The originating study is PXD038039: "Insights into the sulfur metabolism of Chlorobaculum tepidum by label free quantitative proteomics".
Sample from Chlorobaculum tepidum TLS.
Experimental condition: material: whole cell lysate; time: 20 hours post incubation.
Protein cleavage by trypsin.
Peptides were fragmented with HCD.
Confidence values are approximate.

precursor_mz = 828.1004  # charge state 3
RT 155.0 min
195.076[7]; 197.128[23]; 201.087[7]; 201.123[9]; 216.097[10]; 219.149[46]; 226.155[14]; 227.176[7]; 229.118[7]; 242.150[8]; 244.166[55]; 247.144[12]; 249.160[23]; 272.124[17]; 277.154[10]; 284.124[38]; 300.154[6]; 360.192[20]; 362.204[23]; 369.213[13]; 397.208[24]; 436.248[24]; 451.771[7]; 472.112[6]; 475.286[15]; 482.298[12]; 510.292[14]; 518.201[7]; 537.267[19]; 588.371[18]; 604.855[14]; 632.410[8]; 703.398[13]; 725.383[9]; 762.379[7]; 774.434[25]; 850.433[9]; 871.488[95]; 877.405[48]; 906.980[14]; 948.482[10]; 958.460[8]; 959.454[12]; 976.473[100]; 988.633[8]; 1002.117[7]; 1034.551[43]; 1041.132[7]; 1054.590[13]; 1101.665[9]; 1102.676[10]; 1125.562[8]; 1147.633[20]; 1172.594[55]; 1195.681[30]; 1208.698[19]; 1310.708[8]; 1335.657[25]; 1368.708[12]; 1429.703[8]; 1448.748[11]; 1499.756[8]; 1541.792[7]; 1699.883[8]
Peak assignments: 197.128 [int(VP)] | 201.123 [int(LS)] | 216.097 [int(SQ)] | 227.176 [int(LL)] | 229.118 [int(DL)] | 249.160 [int(YI-CO)] | 277.154 [int(YI)] | 284.124 [int(PAD)] | 300.154 [int(ADL)] | 360.192 [int(PVY)] | 362.204 [y3] | 397.208 [int(PADL)] | 436.248 [y8²⁺] | 475.286 [y4] | 510.292 [int(PADLL)] | 537.267 [b9²⁺] | 588.371 [y5] | 703.398 [y6] | 762.379 [b6] | 774.434 [y7] | 871.488 [y8] | 877.405 [b7] | 948.482 [a8] | 958.460 [b8-H2O] | 959.454 [b8-NH3] | 976.473 [b8] | 1034.551 [y9] | 1147.633 [y10] | 1172.594 [b10] | 1310.708 [y11] | 1335.657 [b11] | 1448.748 [b12]
Shortlist:
* KYQQVDDVPVYIYPADLLSQK | 0.99
Theoretical neutral mass: 2481.2791 Da | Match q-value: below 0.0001 | Measured neutral mass: 2481.279 Da | Residues the ladder does not order: K1-D6, S19-K21